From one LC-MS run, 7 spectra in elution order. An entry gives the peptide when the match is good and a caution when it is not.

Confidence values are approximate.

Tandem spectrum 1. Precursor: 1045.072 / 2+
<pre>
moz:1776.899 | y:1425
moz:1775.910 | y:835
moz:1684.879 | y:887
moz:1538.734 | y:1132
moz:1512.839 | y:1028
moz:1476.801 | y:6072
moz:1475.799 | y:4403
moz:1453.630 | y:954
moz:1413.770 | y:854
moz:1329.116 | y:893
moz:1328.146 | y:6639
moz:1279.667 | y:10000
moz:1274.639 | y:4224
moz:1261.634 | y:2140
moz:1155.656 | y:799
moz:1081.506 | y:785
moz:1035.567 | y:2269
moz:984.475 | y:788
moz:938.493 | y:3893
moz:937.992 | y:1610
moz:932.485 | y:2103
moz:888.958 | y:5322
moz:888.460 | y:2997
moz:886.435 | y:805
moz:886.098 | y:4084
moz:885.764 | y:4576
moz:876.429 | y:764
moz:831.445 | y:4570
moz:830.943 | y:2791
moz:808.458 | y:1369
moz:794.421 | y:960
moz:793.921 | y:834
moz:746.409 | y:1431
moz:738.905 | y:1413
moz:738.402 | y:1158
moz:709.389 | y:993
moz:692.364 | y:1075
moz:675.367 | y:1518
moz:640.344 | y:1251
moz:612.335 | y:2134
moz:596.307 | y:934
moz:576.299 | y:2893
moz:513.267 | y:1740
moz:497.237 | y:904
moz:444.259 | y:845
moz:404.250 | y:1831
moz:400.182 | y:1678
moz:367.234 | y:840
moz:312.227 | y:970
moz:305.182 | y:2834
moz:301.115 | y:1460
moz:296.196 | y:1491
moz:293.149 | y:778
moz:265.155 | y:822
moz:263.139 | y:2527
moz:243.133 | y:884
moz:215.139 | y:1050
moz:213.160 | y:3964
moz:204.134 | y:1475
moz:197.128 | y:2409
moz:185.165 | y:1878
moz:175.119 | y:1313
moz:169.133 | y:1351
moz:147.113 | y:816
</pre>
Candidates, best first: {"VLVN[+0.9840]GQPVPHLWAVGDVTGK with an M+2 precursor": "good"}
Formula: C96H151N25O27 | Theoretical neutral mass: 2086.1211 Da | Explained intensity: 64% | Precursor neutral mass: 2088.129 Da (M+2 peak)
Marked peaks: 147.113 y1 | 169.133 int(PV-CO) | 185.165 a2 | 197.128 int(PV) | 204.134 y2 | 213.160 b2 | 301.115 int(N[+0.9840]GQ) | 305.182 y3 | 312.227 b3 | 400.182 int(VN[+0.9840]GQ) | 404.250 y4 | 576.299 y6 | 612.335 b6 | 640.344 y12^2 | 675.367 y7 | 692.364 b7-NH3 | 709.389 b7 | 738.402 y14^2 | 738.905 y14^2 iso1 | 746.409 y8 | 793.921 y15-NH3^2 | 794.421 y15-NH3^2 iso1 | 808.458 b8 | 830.943 y16^2 | 831.445 y16^2 iso1 | 888.460 y17^2 | 888.958 y17^2 iso1 | 932.485 y9 | 937.992 y18^2 | 938.493 y18^2 iso1 | 1155.656 b11 | 1279.667 y12 | 1475.799 y14 | 1476.801 y14 iso1 | 1775.910 y17 | 1776.899 y17 iso1

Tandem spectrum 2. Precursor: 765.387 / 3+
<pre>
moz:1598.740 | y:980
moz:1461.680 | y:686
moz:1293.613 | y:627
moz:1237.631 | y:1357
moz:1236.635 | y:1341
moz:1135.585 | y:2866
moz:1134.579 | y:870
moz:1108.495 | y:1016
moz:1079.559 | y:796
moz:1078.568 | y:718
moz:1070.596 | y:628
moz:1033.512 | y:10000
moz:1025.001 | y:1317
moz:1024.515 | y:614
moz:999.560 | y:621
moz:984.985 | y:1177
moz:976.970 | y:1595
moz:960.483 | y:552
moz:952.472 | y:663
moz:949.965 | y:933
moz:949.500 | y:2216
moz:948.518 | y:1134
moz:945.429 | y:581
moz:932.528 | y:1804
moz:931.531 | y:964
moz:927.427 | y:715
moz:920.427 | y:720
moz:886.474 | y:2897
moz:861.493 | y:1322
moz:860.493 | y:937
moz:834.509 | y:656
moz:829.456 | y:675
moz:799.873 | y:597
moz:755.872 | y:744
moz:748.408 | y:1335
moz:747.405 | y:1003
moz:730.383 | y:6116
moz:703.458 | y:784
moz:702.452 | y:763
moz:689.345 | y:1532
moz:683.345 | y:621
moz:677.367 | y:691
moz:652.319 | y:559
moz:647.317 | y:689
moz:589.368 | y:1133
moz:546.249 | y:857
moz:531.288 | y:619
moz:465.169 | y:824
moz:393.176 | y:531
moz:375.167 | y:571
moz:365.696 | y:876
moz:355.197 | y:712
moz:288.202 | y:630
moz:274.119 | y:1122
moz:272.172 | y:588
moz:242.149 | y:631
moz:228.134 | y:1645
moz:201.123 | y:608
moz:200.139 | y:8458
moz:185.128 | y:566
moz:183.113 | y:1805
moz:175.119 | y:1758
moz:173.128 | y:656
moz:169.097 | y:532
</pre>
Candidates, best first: {"IHELEHLLSC[+57.0215]ANAQISAMQK with an M+1 precursor": "tentative"}
Precursor neutral mass: 2293.139 Da (M+1 peak)
Marked peaks: 652.319 b11^2 | 677.367 y6

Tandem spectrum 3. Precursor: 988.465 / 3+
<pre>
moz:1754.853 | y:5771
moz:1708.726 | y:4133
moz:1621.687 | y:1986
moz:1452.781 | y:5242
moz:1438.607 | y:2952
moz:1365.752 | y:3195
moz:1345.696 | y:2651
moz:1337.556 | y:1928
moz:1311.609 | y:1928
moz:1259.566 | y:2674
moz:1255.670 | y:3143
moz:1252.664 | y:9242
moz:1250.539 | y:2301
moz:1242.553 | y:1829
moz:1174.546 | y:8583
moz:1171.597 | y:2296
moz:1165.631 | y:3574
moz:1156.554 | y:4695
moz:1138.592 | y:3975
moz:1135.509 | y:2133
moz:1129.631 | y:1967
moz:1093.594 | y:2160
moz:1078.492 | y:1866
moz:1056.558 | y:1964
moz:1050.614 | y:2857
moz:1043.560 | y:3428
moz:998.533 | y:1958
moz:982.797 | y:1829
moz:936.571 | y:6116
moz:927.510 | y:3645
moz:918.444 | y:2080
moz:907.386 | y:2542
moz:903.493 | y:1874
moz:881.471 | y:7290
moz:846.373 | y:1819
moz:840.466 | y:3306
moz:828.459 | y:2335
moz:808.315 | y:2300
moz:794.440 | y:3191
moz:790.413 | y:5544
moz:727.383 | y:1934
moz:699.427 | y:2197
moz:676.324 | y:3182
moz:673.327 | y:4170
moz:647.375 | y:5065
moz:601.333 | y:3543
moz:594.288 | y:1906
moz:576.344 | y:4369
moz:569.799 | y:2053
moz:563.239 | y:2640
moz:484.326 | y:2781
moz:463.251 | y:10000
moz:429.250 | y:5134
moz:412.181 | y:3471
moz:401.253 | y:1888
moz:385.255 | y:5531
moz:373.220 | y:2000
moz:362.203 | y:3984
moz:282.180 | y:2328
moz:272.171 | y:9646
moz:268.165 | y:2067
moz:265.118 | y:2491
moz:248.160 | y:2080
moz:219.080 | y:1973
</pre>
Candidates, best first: {"DGSLSAQWEHTVLVTSDGC[+57.0215]EILTDRGD with an M+2 precursor": "good"}
Formula: C123H193N35O48S | Theoretical neutral mass: 2960.3458 Da | Explained intensity: 10% | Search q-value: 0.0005 | Precursor neutral mass: 2962.373 Da (M+2 peak)
Marked peaks: 563.239 y5 | 676.324 y6 | 918.444 y8 | 1078.492 y9 | 1135.509 y10 | 1242.553 y22-H2O^2 | 1250.539 y11 | 1311.609 b12 | 1337.556 y12 | 1438.607 y13

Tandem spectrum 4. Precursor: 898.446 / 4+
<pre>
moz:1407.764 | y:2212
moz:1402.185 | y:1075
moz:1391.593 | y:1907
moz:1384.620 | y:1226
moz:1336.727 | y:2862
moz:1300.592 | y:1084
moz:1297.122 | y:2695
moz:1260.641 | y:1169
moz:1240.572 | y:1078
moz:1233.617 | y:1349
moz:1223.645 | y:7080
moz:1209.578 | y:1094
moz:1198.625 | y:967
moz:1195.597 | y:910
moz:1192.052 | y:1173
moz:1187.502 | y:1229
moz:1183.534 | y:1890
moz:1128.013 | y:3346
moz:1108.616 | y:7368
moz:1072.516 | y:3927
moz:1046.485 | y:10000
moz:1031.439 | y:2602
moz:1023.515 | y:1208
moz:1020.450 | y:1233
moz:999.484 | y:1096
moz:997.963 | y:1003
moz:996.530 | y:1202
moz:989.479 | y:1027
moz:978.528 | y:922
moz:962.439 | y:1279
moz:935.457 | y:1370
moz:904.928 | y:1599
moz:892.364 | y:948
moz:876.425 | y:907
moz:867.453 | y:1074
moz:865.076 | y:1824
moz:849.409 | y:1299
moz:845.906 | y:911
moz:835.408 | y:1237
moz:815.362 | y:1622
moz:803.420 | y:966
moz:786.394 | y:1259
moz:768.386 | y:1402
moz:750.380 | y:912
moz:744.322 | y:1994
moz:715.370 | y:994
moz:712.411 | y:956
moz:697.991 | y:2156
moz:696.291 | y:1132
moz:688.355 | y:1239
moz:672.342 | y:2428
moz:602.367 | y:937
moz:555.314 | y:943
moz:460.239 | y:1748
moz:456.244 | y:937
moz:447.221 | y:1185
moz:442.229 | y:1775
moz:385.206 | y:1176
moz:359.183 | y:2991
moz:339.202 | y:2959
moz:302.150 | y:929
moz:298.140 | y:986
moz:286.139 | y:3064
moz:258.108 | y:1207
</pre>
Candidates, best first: {"GDLVASATAPLPIQYPADGWVEQHPGDIWNSQR with an M+2 precursor": "firm"}
Formula: C161H238N44O50 | Theoretical neutral mass: 3587.7433 Da | Explained intensity: 42% | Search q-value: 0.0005 | Precursor neutral mass: 3589.755 Da (M+2 peak)
Marked peaks: 286.139 b3 | 339.202 int(PIQ) | 385.206 b4 | 456.244 b5 | 697.991 y18^3 | 715.370 b8 | 768.386 b9-H2O | 786.394 b9 | 803.420 y6 | 865.076 y22^3 | 876.425 y14^2 | 904.928 y15^2 | 962.439 y16^2 | 978.528 b11-H2O | 996.530 b11 | 997.963 y17^2 | 1046.485 y18^2 | 1072.516 y9 | 1128.013 y19^2 | 1183.534 y20-NH3^2 | 1192.052 y20^2 | 1209.578 y10 | 1297.122 y22^2 | 1402.185 y24^2

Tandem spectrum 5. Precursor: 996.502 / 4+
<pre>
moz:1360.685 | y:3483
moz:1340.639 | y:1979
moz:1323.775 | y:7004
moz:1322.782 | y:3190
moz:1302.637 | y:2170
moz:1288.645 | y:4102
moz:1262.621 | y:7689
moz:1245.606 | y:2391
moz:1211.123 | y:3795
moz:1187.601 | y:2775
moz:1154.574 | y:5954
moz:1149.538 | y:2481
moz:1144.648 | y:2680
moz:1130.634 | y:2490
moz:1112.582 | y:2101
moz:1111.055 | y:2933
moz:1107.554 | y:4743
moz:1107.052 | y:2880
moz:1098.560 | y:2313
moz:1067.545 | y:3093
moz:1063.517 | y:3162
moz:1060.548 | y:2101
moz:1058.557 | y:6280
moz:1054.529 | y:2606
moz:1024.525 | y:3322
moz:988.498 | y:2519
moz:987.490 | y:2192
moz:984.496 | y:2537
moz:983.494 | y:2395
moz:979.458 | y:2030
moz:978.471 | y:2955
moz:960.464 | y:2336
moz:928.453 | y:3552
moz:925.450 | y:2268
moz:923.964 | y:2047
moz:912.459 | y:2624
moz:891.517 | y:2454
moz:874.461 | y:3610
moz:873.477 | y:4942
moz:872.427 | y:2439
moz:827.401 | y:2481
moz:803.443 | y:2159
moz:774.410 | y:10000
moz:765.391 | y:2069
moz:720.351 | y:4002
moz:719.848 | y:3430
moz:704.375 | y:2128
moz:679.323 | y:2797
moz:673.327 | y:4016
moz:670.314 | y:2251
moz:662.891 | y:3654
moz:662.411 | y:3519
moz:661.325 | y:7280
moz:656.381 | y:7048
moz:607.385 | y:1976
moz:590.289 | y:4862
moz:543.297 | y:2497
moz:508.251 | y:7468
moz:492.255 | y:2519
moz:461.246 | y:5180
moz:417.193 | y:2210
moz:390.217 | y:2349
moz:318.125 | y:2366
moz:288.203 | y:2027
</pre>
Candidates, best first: {"MWVLAGDVYNLPPNAQPVVQGDTEVTEGQVLAEASQR with an M+1 precursor": "good"}
Formula: C174H273N47O58S | Theoretical neutral mass: 3980.9578 Da | Explained intensity: 38% | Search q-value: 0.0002 | Precursor neutral mass: 3981.979 Da (M+1 peak)
Marked peaks: 318.125 b2 | 417.193 b3 | 461.246 y4 | 508.251 int(PPNAQ) | 590.289 y5 | 661.325 y6 | 774.410 y7 | 872.427 b8 | 873.477 y8 | 1058.557 y10 | 1107.052 y21^2 | 1107.554 y21^2 iso1 | 1149.538 b10 | 1187.601 y11 | 1245.606 b11-NH3 | 1262.621 b11 | 1288.645 y12 | 1360.685 y26^2

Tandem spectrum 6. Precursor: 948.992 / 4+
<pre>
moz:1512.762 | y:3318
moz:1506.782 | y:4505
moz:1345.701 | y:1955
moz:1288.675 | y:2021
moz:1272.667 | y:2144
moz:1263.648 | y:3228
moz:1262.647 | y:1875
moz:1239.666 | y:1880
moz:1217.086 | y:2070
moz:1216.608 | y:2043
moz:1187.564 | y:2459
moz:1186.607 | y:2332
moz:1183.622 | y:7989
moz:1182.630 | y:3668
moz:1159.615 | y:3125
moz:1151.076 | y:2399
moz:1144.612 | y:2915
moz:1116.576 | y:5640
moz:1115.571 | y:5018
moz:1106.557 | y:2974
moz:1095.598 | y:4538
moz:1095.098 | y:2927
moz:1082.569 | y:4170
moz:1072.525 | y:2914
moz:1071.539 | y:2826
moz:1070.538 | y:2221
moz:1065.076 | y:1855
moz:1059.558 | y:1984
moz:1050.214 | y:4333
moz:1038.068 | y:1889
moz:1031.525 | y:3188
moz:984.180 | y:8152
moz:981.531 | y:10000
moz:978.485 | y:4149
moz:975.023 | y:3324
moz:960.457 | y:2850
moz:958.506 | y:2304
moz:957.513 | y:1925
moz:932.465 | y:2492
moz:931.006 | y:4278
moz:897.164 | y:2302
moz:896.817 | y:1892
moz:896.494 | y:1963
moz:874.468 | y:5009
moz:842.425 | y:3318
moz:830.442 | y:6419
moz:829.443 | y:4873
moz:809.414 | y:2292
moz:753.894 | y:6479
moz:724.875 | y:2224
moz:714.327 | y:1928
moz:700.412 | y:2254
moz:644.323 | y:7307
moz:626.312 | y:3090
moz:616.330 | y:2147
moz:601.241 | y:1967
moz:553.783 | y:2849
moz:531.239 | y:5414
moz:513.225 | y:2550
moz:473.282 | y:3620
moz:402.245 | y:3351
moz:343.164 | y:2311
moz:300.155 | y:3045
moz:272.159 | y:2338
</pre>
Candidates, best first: {"LSSQDIPTPYN[+0.9840]GSLENLTIIQPHQIVEAAQQMVR with an M+1 precursor": "tentative", "LSSQDIPTPYNGSLENLTIIQPHQIVEAAQQMVR with an M+2 precursor": "speculative"}
The 1 Da shift has two readings: isotope or deamidation.
Precursor neutral mass: 3791.939 Da (M+1 peak)
Marked peaks under the best match: 300.155 int(VEA) | 513.225 b5-H2O | 531.239 b5 | 616.330 a6 | 626.312 b6-H2O | 644.323 b6 | 753.894 y13^2 | 809.414 y14-NH3^2 | 842.425 b8 | 874.468 y15^2 | 931.006 y16^2 | 932.465 y8 | 981.531 y17^2 | 984.180 y26^3 | 1031.525 y9 | 1038.068 y18^2 | 1050.214 y28^3 | 1095.098 y19^2 | 1095.598 y19^2 iso1 | 1144.612 y10 | 1159.615 y20^2 | 1272.667 y11 | 1345.701 y24^2 | 1506.782 y13

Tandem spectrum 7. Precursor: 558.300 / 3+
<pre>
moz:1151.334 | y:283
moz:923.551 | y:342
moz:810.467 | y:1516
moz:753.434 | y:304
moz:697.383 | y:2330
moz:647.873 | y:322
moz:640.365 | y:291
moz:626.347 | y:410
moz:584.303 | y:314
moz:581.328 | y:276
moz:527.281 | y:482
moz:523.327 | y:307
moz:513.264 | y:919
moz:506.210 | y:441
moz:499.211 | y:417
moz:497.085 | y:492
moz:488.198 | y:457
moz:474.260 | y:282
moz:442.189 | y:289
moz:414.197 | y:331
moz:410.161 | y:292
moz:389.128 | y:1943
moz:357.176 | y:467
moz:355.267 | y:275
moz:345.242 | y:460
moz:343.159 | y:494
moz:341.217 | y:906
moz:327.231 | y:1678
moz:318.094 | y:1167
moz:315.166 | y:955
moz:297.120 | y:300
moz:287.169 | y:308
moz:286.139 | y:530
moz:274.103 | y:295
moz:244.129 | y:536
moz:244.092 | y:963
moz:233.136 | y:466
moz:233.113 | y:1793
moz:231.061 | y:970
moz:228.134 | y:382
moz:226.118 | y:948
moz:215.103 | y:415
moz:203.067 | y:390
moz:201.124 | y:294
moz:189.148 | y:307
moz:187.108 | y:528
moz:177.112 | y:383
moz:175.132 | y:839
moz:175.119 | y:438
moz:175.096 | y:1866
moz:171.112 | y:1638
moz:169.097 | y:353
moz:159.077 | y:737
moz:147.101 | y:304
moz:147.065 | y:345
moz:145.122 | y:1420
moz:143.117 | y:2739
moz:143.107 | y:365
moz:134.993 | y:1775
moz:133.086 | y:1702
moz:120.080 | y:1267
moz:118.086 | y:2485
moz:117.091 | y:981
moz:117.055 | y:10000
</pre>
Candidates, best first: {"GLDQVLALLGSVASDDV with an M+1 precursor": "firm"}
Formula: C72H122N18O27 | Theoretical neutral mass: 1670.8727 Da | Explained intensity: 41% | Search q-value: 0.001 | Precursor neutral mass: 1671.878 Da (M+1 peak)
Marked peaks: 118.086 y1 | 143.117 a2 | 171.112 b2 | 215.103 y2-H2O | 226.118 int(GSV-H2O) | 233.113 y2 | 244.129 int(GSV) | 274.103 int(ASD) | 286.139 b3 | 315.166 int(GSVA) | 318.094 int(SDD) | 341.217 int(QVL) | 343.159 int(DQV) | 357.176 int(LDQ) | 389.128 int(ASDD) | 414.197 b4 | 488.198 y5-H2O | 506.210 y5 | 513.264 b5 | 626.347 b6 | 697.383 b7 | 810.467 b8 | 923.551 b9

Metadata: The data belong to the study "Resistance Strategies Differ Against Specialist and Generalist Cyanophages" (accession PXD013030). Experimental condition: organism: Synechococcus; treatment: uninfected. Proteins were digested with trypsin. Spectra were recorded on Q Exactive using HCD fragmentation.